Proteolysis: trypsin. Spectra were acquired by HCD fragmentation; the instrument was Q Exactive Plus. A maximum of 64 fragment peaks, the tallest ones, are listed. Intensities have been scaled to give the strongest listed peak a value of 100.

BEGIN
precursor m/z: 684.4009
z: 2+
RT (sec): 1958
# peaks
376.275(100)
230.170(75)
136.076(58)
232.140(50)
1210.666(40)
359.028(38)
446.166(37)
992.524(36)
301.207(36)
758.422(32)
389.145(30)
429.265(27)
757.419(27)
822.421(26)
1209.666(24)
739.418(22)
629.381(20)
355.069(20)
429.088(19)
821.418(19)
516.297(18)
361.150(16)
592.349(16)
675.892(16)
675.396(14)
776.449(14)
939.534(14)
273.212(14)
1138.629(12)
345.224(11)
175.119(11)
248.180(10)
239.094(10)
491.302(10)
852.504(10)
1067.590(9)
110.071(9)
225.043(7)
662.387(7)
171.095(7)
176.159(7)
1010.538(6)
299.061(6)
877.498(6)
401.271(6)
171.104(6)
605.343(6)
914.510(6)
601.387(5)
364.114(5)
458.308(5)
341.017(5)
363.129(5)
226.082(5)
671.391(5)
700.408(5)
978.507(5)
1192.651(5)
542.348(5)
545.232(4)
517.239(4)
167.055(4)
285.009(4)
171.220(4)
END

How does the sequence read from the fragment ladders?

Taking the precursor at m/z 684.4009 with its charge of 2+, we get a neutral mass of 1366.787 Da.

y series, read from the C-terminus, starting from water plus a proton (19.018):
y1 376.275: +357.257 = K(+229.16)
y2 491.302: +115.027 = D
y3 592.349: +101.047 = T
y4 739.418: +147.069 = F
y5 852.504: +113.086 = L/I
y6 939.534: +87.030 = S
y7 1067.590: +128.056 = Q
From the last y ion to the whole peptide (MH+): 300.20 = A with the terminal +229.16

Reading from the N-terminal end, the b series starts at a proton (1.007):
b1 301.207: +300.200 = A with the terminal +229.16
b2 429.265: +128.058 = Q
b3 516.297: +87.032 = S
b4 629.381: +113.084 = L/I
b5 776.449: +147.068 = F
b6 877.498: +101.049 = T
b7 992.524: +115.026 = D
Subtracting water and the last b ion from MH+: 357.26 = K(+229.16)

The peptide matched here is [+229.1629]-AQSLFTDK[+229.1629]; its mass is calculated as 1366.786 Da. These steps cannot tell L from I.

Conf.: 99%
Assignments: 230.17 intact tag; 273.21 a1; 301.21 b1; 376.28 y1; 401.27 a2; 429.27 b2; 491.30 y2; 516.30 b3; 592.35 y3; 601.39 a4; 629.38 b4; 675.40 precursor-H2O²⁺; 675.89 precursor-NH3²⁺; 739.42 y4; 776.45 b5; 852.50 y5; 877.50 b6; 939.53 y6; 992.52 b7; 1067.59 y7